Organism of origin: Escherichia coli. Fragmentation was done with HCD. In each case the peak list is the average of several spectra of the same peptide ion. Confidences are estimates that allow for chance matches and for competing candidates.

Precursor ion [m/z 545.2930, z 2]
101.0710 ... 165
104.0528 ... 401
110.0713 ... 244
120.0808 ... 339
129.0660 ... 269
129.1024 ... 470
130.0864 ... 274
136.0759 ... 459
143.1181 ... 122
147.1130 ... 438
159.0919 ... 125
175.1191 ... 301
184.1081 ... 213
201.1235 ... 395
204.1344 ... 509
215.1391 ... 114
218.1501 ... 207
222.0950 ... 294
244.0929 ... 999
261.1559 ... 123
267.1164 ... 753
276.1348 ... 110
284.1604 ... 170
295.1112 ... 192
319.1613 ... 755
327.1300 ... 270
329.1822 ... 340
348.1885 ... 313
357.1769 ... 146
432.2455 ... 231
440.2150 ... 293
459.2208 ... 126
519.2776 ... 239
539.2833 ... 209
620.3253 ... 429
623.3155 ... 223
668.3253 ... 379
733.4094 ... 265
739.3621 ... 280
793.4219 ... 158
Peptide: AGDIITSLN(deam)GK (confidence 0.99)
Modified residues: deamidation on N9
Monoisotopic mass: 1088.5714 Da
Organism: Escherichia coli
Stretches of unproven order: A1-G2
Peak labels: a2 at 101.0710; b2 at 129.0660; y1-H2O at 129.1024; y1-NH3 at 130.0864; y1 at 147.1130; y2 at 204.1344; b3 at 244.0929; y3 at 319.1613; a4 at 329.1822; b4 at 357.1769; y4 at 432.2455; y5 at 519.2776; y6 at 620.3253; y7 at 733.4094